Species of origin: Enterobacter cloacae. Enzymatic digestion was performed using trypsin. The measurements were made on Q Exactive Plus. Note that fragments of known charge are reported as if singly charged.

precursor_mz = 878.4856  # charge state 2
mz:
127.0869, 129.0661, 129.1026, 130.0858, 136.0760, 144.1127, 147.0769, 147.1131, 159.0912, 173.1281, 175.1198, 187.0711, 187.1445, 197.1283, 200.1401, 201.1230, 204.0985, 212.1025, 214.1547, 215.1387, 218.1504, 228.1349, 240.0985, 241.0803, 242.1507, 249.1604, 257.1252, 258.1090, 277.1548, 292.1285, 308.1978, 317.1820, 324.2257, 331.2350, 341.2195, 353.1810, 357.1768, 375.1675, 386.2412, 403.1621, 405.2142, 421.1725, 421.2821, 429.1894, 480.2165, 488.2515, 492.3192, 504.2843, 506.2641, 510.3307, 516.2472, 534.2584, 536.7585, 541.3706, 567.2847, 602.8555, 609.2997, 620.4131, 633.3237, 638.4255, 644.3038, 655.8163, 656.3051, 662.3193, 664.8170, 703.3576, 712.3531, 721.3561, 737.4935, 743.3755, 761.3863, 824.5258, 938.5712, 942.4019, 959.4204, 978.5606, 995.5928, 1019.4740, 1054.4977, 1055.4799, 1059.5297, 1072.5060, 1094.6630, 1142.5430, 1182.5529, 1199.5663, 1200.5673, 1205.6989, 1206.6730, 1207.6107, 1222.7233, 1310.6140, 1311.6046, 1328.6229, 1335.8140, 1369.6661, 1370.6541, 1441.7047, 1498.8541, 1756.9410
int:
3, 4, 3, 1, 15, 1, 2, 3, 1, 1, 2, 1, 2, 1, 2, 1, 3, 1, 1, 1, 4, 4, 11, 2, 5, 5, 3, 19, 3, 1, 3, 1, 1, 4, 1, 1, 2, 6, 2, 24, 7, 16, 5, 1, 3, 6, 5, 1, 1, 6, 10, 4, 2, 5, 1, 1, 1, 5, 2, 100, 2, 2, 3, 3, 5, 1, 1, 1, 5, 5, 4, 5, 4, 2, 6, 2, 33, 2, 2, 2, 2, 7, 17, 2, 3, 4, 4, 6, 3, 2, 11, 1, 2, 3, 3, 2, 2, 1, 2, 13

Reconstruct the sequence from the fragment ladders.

Precursor at m/z 878.4856 and 2+, hence neutral mass 1754.957 Da.

The y series is read from the C-terminus and starts from water plus a proton (19.018):
y1 147.1131: +128.0953 = K
y2 218.1504: +71.0373 = A
y3 331.2350: +113.0846 = L/I
y5 541.3706: +210.1356 = a gap consistent with L/I + P
y6 638.4255: +97.0549 = P
y7 737.4935: +99.0680 = V
y8 824.5258: +87.0323 = S
y9 938.5712: +114.0454 = N
y10 995.5928: +57.0216 = G
y11 1094.6630: +99.0702 = V
y12 1222.7233: +128.0603 = Q
y13 1335.8140: +113.0907 = L/I
Going from the last y ion to the whole peptide (MH+): 420.15 = a stretch that the mass alone does not identify

We read the b series from the N-terminus, starting from a proton (1.007):
b2 258.1090: +257.1017 = a gap consistent with A + W, or C(+57.02) + P, or E + Q
b3 421.1725: +163.0635 = Y
b4 534.2584: +113.0859 = L/I
b5 662.3193: +128.0609 = Q
b6 761.3863: +99.0670 = V
b(n) 1019.4740: +258.0877 = tentatively E + E

Together the steps give (257.1017 Da)YLQVGNSVP(210.1356 Da)LAK, with each open stretch written as its mass. Mass does not tell L from I, so L stands for either.

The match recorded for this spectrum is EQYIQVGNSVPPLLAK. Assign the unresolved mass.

257.1017 Da is EQ, whose residues add up to 257.101.
210.1356 Da is PL, whose residues add up to 210.137.
Peptide mass: 1754.957 Da (calculated).

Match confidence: confident, 99%
Peak labels: y6+ 638.4255, y10+ 995.5928, b3-H2O+ 403.1621, b2+ 258.1090, y11+ 1094.6630, b3+ 421.1725, Y immonium 136.0760, b2-H2O+ 240.0985, y12+ 1222.7233, b4-H2O+ 516.2472, int QYI 405.2142, y12-NH3+ 1205.6989, int PPLL 421.2821, int YI-CO 249.1604, y7+ 737.4935, int PPLLA 492.3192, y8+ 824.5258, int IQ 242.1507, y5+ 541.3706, b6-H2O+ 743.3755, y2+ 218.1504, b4+ 534.2584, int QV 228.1349, y3+ 331.2350, y9+ 938.5712, b6+ 761.3863, int PPL 308.1978, y1-H2O+ 129.1026, y13+ 1335.8140, y1+ 147.1131, int YI 277.1548, b5+ 662.3193, y14+ 1498.8541, y2-H2O+ 200.1401, b5-H2O+ 644.3038, y10-NH3+ 978.5606, b2-NH3+ 241.0803, b9+ 1019.4740, y2-NH3+ 201.1230, y1-NH3+ 130.0858, y12-H2O++ 602.8555, int IQV 341.2195, int PLL 324.2257, int YIQV 504.2843, int VP 197.1283, int IQ-CO 214.1547, int QY 292.1285, a4+ 506.2641